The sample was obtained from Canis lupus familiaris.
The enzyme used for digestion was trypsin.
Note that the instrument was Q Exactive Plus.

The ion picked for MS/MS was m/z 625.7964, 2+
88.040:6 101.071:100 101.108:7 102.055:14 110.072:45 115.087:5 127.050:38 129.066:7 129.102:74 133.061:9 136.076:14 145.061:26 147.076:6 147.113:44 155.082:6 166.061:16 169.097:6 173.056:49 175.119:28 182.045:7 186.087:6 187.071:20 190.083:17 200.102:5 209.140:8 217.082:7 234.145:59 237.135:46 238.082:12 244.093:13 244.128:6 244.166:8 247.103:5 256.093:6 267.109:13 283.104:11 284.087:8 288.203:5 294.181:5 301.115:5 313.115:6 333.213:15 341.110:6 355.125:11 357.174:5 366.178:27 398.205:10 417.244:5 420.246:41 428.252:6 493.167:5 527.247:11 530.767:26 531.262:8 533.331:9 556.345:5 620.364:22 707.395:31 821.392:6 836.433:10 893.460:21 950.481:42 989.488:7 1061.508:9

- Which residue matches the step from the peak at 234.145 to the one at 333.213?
  The interval measures 99.068 and matches valine (V), residue mass 99.068.

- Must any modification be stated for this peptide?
  The answer is no.

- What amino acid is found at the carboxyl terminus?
  That is lysine (K).

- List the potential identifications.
  GDQGGESSLSVSK
P(correct): 0.99

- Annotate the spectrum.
  101.07 = immonium Q, 129.10 = y1-H2O, 234.15 = y2, 173.06 = b2, 147.11 = y1, 950.48 = y10, 420.25 = y4, 707.40 = y7, 530.77 = y11-H2O^2, 145.06 = a2, 620.36 = y6, 893.46 = y9, 333.21 = y3, 102.06 = immonium E, 244.09 = int GGE, 283.10 = b3-H2O, 836.43 = y8, 533.33 = y5, 1061.51 = y11-NH3, 284.09 = b3-NH3, 531.26 = y11-NH3^2, 101.11 = immonium K, 341.11 = b4-NH3, 88.04 = immonium D, 301.12 = b3

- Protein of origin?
  Semaphorin-7A (SEMA7A, A0A8C0N792), residues 266 to 278; the same sequence is also encoded elsewhere (other genes: 2).

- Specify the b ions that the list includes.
  b2 and b3.

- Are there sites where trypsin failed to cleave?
  Count: 0.

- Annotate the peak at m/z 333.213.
  What appears at m/z 333.213 is y3, namely the last 3 residues (VSK), charge 1+.